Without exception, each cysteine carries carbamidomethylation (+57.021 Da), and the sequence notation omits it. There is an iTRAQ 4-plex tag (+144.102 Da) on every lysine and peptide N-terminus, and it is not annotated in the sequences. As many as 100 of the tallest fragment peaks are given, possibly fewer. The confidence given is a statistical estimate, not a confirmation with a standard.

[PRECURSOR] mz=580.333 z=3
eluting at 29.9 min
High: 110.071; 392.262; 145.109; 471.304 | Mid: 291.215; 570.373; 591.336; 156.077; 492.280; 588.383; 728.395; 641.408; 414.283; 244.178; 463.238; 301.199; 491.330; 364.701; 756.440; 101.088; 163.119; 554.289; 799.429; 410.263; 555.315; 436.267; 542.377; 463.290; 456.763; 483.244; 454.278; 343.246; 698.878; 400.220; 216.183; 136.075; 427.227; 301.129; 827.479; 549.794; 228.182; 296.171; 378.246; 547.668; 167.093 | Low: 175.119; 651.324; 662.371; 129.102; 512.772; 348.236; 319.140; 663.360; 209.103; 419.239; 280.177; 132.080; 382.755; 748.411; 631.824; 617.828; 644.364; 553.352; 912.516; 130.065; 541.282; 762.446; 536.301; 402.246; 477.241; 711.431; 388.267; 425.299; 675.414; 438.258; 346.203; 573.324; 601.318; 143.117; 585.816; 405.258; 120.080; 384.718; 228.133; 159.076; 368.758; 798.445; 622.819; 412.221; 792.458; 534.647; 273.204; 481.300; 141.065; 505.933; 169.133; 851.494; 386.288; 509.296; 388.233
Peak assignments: 110.07 immonium H | 136.08 immonium Y | 145.11 intact tag | 156.08 y1+ | 209.10 int AH | 216.18 a1+ | 228.13 int VAG | 244.18 b1+ | 296.17 y3++ | 301.13 y2-H2O+ | 319.14 y2+ | 343.25 b2+ | 364.70 y4++ | 386.29 a3+ | 400.22 y5++ | 410.26 int HK | 414.28 b3+ | 436.27 int KY | 456.76 y6++ | 471.30 b4+ | 481.30 int AHK | 492.28 y7++ | 541.28 y8-NH3++ | 542.38 a5+ | 549.79 y8++ | 570.37 b5+ | 573.32 y3-H2O+ | 591.34 y3+ | 641.41 b6+ | 644.36 int AHKY | 663.36 y11++ | 698.88 y12++ | 728.40 y4+ | 748.41 y13++ | 756.44 b7+ | 792.46 b13++ | 799.43 y5+ | 827.48 b8+ | 912.52 y6+
Peptide candidates:
  VVAGVAN[+0.9840]ALAHKYH [99%]
Formula: C74[13C]6H127N21[15N]2O20
Share of listed intensity explained: 55%
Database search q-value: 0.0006
Observed mass: 1737.977 Da
Stretches of unproven order: none

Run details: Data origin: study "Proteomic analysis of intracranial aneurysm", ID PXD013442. Organism: Homo sapiens. Conditions of this sample: material: brain vessel tissue; groups in itraq mix: control and three intracranial aneurysm subgroups (pooled). Proteins were cut into peptides with trypsin. Note that the data were acquired on LTQ Orbitrap with HCD fragmentation.